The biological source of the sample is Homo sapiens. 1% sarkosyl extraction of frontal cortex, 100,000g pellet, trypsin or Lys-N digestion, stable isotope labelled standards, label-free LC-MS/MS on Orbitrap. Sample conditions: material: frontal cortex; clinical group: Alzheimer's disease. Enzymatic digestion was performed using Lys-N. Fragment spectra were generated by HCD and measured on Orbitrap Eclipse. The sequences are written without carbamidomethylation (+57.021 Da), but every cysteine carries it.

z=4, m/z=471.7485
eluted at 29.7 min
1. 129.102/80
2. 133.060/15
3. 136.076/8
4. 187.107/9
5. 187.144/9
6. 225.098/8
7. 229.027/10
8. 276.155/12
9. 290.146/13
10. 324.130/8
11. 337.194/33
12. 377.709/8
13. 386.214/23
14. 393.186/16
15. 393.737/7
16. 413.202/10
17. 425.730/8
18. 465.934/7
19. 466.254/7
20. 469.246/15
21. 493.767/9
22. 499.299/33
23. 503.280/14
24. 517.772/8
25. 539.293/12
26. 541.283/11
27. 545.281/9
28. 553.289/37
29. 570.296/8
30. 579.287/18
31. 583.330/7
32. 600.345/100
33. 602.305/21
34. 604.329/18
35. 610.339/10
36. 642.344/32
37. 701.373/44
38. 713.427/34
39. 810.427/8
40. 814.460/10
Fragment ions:
187.107  y2+
290.146  y6++
393.186  y4-H2O+
425.730  b7++
469.246  b8++
517.772  b9++
553.289  b10++
579.287  y6+
Potential peptides:
1. KSQQQLHSPALSPAHSPA	90%
Mods: none; Formula: C81H130N26O26; Precursor neutral mass: 1882.965 Da; Residues the ladder does not order: K1-H7, L11-S12, P13-S16, P17-A18